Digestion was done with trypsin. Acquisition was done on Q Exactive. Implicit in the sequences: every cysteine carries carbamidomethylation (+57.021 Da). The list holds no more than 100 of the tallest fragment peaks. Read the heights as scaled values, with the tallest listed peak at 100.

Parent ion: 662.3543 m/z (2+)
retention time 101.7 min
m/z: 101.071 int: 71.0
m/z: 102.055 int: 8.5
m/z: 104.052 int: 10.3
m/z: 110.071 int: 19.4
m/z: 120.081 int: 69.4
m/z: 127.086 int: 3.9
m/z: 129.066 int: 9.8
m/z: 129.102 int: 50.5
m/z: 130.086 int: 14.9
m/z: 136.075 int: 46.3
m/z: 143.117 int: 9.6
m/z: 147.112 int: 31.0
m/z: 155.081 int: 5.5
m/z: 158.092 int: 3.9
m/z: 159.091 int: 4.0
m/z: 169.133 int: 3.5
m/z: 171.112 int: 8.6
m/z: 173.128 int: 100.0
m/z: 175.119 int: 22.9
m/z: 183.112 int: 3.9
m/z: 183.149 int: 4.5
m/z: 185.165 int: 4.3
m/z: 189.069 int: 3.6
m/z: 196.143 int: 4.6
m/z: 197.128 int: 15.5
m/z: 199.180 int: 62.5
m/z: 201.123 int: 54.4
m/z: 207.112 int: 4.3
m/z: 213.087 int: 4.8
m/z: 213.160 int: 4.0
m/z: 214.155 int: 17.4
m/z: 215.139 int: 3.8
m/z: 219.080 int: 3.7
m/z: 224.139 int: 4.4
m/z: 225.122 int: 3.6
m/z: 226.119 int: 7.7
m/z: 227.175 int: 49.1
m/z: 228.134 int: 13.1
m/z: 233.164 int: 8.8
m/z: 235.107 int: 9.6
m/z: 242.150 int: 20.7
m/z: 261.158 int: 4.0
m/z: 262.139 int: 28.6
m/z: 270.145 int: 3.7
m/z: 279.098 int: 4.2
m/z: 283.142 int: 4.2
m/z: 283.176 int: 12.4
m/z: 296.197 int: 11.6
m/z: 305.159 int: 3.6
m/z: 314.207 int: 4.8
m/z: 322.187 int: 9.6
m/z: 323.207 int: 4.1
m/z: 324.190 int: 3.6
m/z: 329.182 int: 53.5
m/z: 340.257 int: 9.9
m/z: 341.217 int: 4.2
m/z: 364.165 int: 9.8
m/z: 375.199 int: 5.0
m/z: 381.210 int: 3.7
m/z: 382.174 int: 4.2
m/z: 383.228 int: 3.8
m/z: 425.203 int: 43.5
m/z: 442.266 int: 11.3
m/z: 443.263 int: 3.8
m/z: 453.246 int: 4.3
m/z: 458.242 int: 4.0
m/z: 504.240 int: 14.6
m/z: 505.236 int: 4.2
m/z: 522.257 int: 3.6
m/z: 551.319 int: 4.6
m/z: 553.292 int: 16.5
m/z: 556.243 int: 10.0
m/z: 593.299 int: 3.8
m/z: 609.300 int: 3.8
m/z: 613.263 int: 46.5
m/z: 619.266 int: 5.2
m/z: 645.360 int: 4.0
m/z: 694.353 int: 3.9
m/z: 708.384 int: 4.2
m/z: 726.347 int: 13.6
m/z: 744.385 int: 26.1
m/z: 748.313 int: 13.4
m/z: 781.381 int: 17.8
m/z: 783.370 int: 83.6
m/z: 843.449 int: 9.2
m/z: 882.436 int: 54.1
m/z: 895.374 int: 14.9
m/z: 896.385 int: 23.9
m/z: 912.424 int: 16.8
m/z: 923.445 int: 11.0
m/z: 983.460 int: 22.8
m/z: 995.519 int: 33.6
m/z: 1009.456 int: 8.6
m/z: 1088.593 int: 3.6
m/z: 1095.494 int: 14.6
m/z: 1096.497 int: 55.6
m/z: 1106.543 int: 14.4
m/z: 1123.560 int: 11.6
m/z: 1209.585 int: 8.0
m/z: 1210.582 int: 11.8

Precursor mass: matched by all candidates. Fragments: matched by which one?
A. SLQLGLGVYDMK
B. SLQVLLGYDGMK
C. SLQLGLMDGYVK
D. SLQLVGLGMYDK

Answer: D

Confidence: very strong, 99%
Matched peaks:
* 101.071 = imm Q
* 104.052 = imm M
* 129.102 = y1-H2O
* 130.086 = y1-NH3
* 136.075 = imm Y
* 143.117 = internal GL-CO
* 147.112 = y1
* 171.112 = internal GL
* 173.128 = a2
* 183.112 = b2-H2O
* 185.165 = internal LV-CO
* 189.069 = internal GM
* 201.123 = b2
* 213.160 = internal LV
* 214.155 = internal LQ-CO
* 228.134 = internal GLG
* 242.150 = internal LQ
* 262.139 = y2
* 279.098 = internal YD
* 329.182 = b3
* 341.217 = internal QLV
* 425.203 = y3
* 442.266 = b4
* 553.292 = y10-H2O++
* 556.243 = y4
* 613.263 = y5
* 726.347 = y6
* 783.370 = y7
* 882.436 = y8
* 995.519 = y9
* 1106.543 = y10-NH3